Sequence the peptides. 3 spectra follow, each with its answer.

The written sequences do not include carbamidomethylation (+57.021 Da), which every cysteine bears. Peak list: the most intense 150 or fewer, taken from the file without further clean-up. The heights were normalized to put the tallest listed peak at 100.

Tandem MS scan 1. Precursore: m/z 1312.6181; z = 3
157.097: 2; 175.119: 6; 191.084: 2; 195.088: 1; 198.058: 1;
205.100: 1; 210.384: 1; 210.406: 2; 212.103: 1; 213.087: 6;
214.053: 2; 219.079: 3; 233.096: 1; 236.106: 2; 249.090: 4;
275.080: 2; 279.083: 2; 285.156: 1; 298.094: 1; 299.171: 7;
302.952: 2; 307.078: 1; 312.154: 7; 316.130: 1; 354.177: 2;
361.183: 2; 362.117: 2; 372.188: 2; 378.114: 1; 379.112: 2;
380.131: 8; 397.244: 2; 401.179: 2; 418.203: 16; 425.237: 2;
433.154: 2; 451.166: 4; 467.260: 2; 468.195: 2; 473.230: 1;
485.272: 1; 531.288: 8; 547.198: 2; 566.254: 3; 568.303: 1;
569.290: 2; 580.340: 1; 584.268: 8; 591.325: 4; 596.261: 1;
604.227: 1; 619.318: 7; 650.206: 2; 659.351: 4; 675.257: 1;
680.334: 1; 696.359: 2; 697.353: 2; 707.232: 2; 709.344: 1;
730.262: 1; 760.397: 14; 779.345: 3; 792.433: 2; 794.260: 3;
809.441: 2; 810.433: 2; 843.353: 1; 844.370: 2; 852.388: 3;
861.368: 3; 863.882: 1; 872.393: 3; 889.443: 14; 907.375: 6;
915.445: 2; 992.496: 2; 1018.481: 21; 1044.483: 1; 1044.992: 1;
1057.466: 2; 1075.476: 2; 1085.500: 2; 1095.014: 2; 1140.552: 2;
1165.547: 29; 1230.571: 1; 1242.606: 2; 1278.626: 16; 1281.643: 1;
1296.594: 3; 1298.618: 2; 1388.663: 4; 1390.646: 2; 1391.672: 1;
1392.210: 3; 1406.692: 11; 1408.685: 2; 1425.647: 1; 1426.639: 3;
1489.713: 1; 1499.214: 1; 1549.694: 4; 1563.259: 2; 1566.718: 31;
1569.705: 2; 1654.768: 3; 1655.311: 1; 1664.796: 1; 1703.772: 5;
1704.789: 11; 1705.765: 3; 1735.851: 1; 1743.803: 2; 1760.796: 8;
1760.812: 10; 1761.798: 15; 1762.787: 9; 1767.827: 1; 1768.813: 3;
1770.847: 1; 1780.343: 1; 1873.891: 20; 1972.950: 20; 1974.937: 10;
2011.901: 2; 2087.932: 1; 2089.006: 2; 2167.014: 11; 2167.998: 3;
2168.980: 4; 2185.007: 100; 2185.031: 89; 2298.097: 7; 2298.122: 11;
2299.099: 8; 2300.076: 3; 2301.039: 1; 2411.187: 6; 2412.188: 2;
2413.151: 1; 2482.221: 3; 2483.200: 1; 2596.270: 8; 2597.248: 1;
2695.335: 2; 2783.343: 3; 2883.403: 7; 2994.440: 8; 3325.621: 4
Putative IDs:
1) TM[+15.9949]MACGGSIQTSVNALIPDVLGHCQLFEETQIGGER	90%
2) TMM[+15.9949]ACGGSIQTSVNALIPDVLGHCQLFEETQIGGER	10%
Fragment matches for the leading candidate:
y1: 175.119
internal-GH: 195.088
internal-PD: 213.087
b2: 249.090
internal-CGG: 275.080
internal-M[+15.9949]M: 279.083
internal-VNA: 285.156
internal-HC: 298.094
internal-NAL: 299.171
internal-PDV: 312.154
b3-CH4SO: 316.130
y3: 361.183
b3-H2O: 362.117
y7-NH3 2+: 372.188
b3: 380.131
y4-NH3: 401.179
y4: 418.203
internal-IPDV: 425.237
b4-H2O: 433.154
b4: 451.166
y5: 531.288
b5-CH4SO: 547.198
internal-PDVLGH: 619.318
b6-H2O: 650.206
y6: 659.351
b7-H2O: 707.232
y7: 760.397
b8-H2O: 794.260
y14 2+: 852.388
y15-NH3 2+: 872.393
y8: 889.443
y9: 1018.481
y18 2+: 1044.483
y18 2+ iso1: 1044.992
y20-H2O 2+: 1140.552
y10: 1165.547
y11: 1278.626
y23 2+: 1298.618
y12-H2O: 1388.663
y25 2+: 1391.672
y12: 1406.692
y13-NH3: 1549.694
y13: 1566.718
y14: 1703.772
y15-NH3: 1743.803
y15: 1760.796
y15 iso1: 1761.798
y15 iso2: 1762.787
y16: 1873.891
y17: 1972.950
y19-H2O: 2167.014
y19: 2185.031
y20: 2298.122
y21: 2411.187
y21 iso1: 2412.188
y22: 2482.221
y23: 2596.270
y24: 2695.335
y26: 2883.403
y27-NH3: 2994.440
y31: 3325.621

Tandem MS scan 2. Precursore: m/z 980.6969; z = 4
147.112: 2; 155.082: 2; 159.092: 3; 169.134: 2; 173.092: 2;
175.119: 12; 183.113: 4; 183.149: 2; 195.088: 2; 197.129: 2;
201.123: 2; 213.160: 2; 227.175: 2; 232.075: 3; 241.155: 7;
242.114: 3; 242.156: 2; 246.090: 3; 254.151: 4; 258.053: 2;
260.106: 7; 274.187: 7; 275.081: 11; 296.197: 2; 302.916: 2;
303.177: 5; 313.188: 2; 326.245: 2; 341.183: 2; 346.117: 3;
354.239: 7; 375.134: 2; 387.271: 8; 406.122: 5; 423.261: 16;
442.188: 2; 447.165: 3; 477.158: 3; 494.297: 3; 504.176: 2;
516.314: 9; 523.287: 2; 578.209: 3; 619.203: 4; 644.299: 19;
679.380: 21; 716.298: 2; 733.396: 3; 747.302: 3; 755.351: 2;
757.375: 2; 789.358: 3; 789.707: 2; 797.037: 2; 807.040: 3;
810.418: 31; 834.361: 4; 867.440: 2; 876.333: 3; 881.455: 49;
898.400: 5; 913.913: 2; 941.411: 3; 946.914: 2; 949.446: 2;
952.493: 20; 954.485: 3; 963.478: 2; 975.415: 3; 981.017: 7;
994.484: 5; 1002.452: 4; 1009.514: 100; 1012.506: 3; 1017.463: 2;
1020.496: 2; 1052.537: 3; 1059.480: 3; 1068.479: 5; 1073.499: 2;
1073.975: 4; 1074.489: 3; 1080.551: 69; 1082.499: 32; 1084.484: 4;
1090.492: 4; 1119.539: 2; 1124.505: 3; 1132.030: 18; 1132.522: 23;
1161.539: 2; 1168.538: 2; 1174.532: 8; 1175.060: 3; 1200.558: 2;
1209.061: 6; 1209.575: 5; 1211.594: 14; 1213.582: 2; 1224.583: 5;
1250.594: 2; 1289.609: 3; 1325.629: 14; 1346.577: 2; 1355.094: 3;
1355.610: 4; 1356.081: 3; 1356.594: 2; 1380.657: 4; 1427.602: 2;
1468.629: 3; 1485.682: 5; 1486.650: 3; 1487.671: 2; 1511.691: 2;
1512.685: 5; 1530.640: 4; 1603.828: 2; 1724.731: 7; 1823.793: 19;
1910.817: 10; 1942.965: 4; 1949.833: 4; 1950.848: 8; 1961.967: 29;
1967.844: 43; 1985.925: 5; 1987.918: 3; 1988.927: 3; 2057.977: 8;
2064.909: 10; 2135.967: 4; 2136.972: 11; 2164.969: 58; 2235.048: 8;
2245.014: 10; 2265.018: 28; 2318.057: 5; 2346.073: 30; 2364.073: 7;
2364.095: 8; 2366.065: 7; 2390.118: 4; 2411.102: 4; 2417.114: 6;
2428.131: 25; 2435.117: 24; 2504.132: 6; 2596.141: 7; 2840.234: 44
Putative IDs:
1) VCDEDKESTFGYVHGVSGPVVTACNMAGAAMYELVR	99%
Protein's organism: Cricetulus griseus
Fragment matches:
internal-GP: 155.082
internal-PV-CO: 169.134
internal-TA: 173.092
y1: 175.119
internal-VT-H2O: 183.113
internal-HG: 195.088
internal-PV: 197.129
internal-VT: 201.123
internal-LV: 213.160
internal-AC: 232.075
internal-SGP: 242.114
internal-NM: 246.090
internal-GPV: 254.151
b2: 260.106
y2: 274.187
internal-CN: 275.081
internal-PVV: 296.197
internal-VSGP: 341.183
internal-ACN: 346.117
b3: 375.134
y3: 387.271
internal-CNM: 406.122
internal-TACN: 447.165
internal-ACNM: 477.158
b4: 504.176
y4: 516.314
b5: 619.203
y5: 679.380
b12 2+: 716.298
b6: 747.302
y6: 810.418
b14 2+: 834.361
b7: 876.333
y7: 881.455
b17-H2O 2+: 946.914
y8: 952.493
b18-H2O 2+: 975.415
y9: 1009.514
b20-NH3 2+: 1073.975
y10: 1080.551
b20 2+: 1082.499
b21 2+: 1132.030
b21 2+ iso1: 1132.522
b23-H2O 2+: 1209.061
y11: 1211.594
y12: 1325.629
b25-NH3 2+: 1346.577
b25 2+: 1355.094
y13-NH3: 1468.629
y13: 1485.682
b13: 1530.640
b15: 1724.731
b16: 1823.793
b17: 1910.817
b18-H2O: 1949.833
b18-H2O iso1: 1950.848
b18: 1967.844
b19: 2064.909
y22-H2O: 2235.048
b21-H2O: 2245.014
b22-H2O: 2346.073
b22: 2364.073
y23: 2390.118
b23-H2O: 2417.114
b23: 2435.117
b26: 2840.234

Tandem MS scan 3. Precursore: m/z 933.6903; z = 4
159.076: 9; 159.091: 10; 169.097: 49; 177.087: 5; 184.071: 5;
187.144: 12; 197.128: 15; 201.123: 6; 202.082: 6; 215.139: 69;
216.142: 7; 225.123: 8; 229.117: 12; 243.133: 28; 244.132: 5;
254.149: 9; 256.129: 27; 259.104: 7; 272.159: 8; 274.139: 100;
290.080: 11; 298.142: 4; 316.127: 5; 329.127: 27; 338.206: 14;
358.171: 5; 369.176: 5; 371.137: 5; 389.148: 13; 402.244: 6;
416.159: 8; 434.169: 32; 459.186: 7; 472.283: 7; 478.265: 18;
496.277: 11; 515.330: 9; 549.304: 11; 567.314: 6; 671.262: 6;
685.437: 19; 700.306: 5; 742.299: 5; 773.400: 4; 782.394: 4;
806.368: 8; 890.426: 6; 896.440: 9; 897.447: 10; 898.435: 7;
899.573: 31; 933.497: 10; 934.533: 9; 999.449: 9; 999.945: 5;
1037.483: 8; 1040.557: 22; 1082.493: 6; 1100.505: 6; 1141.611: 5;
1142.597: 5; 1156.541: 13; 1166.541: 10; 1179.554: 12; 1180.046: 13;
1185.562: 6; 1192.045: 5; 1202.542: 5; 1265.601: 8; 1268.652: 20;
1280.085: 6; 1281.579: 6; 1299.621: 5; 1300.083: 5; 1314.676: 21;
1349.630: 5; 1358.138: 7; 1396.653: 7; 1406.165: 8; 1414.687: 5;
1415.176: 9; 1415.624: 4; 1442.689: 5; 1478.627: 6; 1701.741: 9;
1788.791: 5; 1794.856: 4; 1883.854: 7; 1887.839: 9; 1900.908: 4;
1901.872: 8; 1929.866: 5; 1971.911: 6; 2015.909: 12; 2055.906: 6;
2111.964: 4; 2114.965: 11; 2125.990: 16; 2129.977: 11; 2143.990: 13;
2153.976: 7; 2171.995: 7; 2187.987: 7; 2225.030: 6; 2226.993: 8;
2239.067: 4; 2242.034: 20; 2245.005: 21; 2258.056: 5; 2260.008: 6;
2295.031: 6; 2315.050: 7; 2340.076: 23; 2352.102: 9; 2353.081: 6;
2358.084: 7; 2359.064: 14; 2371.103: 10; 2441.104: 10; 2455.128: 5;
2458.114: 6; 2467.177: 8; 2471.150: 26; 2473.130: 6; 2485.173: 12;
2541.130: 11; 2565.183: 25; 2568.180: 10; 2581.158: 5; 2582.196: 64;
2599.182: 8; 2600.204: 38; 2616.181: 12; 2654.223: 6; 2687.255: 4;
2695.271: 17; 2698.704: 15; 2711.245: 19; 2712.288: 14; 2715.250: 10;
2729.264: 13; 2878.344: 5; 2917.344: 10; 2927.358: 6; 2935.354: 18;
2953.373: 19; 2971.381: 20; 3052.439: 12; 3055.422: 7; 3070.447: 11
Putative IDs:
1) EILGTAQSVGCNVDGRHPHDIIDDINSGVVECPAS	90%
Protein's organism: Cricetulus griseus
Fragment matches:
y2-H2O: 159.076
y2: 177.087
a2: 215.139
a2 iso1: 216.142
b2-H2O: 225.123
b2: 243.133
internal-LGT-H2O: 254.149
y3-H2O: 256.129
internal-NSG: 259.104
internal-LGT: 272.159
y3: 274.139
internal-CPA: 329.127
b3-H2O: 338.206
internal-GTAQ: 358.171
internal-VEC-H2O: 371.137
internal-VEC: 389.148
y4-H2O: 416.159
y4: 434.169
b5-H2O: 496.277
b6-H2O: 567.314
b8-H2O: 782.394
y24-NH3 2+: 1300.083
b17: 1794.856
b20-H2O: 2125.990
b20: 2143.990
b21-H2O: 2239.067
b23-H2O: 2467.177
b23: 2485.173
b24-H2O: 2582.196
y24-NH3: 2599.182
b24: 2600.204
y24: 2616.181
b25-H2O: 2695.271
b28-H2O: 2953.373
b28: 2971.381
b29-H2O: 3052.439
b29: 3070.447

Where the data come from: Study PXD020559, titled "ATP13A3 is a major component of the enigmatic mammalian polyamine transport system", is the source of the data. Source species: Cricetulus griseus. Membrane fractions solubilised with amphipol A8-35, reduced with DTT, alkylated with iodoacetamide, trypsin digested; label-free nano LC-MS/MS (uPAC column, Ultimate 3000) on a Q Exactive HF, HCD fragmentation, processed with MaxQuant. Cleavage enzyme: trypsin. MS instrument: Q Exactive HF. Where isotope peaks gave a fragment's charge, it was converted to its singly charged m/z.